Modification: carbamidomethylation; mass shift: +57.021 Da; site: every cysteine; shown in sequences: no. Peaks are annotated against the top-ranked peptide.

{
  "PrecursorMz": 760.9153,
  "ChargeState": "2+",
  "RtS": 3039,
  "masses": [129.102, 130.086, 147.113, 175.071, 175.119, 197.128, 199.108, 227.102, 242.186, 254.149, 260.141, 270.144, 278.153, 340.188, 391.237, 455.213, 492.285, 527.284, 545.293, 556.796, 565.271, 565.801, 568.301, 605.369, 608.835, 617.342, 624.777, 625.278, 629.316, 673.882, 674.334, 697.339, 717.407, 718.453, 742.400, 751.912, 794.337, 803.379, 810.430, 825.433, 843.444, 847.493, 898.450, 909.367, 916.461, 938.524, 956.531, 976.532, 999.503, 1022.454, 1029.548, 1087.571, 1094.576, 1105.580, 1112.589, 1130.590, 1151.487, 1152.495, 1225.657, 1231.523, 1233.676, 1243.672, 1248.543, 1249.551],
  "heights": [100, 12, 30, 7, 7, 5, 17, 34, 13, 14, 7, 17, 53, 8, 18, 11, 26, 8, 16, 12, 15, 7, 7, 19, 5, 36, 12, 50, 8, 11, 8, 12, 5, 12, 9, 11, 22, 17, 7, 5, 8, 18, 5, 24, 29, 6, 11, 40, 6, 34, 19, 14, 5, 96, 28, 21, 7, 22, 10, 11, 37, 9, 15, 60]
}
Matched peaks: 129.10 y1-H2O | 130.09 y1-NH3 | 147.11 y1 | 175.07 b2 | 242.19 internal IK | 260.14 y2-H2O | 270.14 b3-H2O | 278.15 y2 | 391.24 y3 | 492.29 y4 | 527.28 b5-H2O | 545.29 b5 | 556.80 b10-H2O++ | 565.80 b10++ | 605.37 y5 | 617.34 y10++ | 673.88 y11++ | 674.33 b6 | 718.45 y6 | 751.91 precursor-H2O++ | 803.38 b7 | 847.49 y7 | 898.45 b8-H2O | 916.46 b8 | 976.53 y8 | 1029.55 b9 | 1087.57 y9-H2O | 1105.58 y9 | 1112.59 b10-H2O | 1130.59 b10 | 1225.66 b11-H2O | 1233.68 y10 | 1243.67 b11
What it could be:
- SSIKEEEILTIMK | 0.99
PTMs: none | Chemical formula: C66H117N15O23S | Error: -0.5 ppm | Share of listed intensity explained: 63% | Backbone bonds with an ion: 11 of 12 | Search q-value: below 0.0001 | Protein: Sulfite reductase [NADPH] subunit beta (SMACR_07163, A0A8S8ZTY8) | Protein positions: 1480-1492 | Protein's organism: Sordaria macrospora | Observed mass: 1519.816 Da | Order not fixed by the main ion series: none
Probable second peptide in the scan: GTLPELDNDFNER, charge 2, m/z 760.35; its peaks: 175.12 y1 | 565.27 y4 | 794.34 y6 | 909.37 y7 | 1022.45 y8 | 1248.54 y10

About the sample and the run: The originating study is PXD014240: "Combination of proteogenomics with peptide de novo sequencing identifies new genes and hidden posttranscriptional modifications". The sample analysed here came from Sordaria macrospora. The proteins underwent trypsin digestion.